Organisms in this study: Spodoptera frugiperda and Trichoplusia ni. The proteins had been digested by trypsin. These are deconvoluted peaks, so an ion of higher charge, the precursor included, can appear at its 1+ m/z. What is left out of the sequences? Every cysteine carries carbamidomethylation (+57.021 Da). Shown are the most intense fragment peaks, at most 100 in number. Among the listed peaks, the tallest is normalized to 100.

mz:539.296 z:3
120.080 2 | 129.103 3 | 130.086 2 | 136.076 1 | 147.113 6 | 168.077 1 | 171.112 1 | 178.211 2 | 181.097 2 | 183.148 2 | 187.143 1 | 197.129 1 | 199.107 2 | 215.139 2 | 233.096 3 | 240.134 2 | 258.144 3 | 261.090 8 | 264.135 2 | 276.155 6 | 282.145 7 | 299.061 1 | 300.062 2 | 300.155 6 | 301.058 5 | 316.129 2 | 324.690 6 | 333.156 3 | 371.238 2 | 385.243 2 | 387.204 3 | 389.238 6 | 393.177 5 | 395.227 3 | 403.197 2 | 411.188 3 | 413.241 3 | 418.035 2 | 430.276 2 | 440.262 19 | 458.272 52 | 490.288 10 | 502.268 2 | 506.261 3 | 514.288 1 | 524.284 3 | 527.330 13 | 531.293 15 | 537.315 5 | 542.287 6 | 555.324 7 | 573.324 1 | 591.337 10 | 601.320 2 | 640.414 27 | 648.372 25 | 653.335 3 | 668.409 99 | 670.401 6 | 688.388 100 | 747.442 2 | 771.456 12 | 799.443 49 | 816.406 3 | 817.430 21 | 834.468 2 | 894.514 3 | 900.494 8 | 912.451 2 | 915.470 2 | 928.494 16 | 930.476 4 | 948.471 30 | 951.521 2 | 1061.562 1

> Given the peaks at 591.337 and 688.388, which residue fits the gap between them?
Here the gap is 97.051, a match for proline (P) with its residue mass of 97.053.

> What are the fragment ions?
ion	m/z
y1-H2O	129.103
y1-NH3	130.086
y1	147.113
int(PT-CO)	171.112
int(PT-H2O)	181.097
int(IT-CO)	187.143
int(IT-H2O)	197.129
int(PT)	199.107
int(IT)	215.139
int(ME-CO)	233.096
y2-H2O	258.144
int(ME)	261.090
y2	276.155
int(PTT-H2O)	282.145
int(PTT)	300.155
b3	371.238
y3	389.238
int(PTTI)	413.241
a4	430.276
b4-H2O	440.262
b4	458.272
y4	490.288
a5	527.330
b5-H2O	537.315
b5	555.324
y5-H2O	573.324
y5	591.337
a6	640.414
b6	668.409
y6	688.388
a7	771.456
b7	799.443
y7	817.430
a8	900.494
b8	928.494
y8	948.471
y9	1061.562

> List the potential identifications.
1) RITSPLMEPTTIEK 99%

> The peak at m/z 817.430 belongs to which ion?
m/z 817.430: y7, the last 7 residues (EPTTIEK), charge 1+.

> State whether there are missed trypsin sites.
The enzyme failed to cut after R1, giving a count of 1.

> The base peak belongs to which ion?
The m/z 688.388 peak is y6, meaning the last 6 residues (PTTIEK), charge 1+.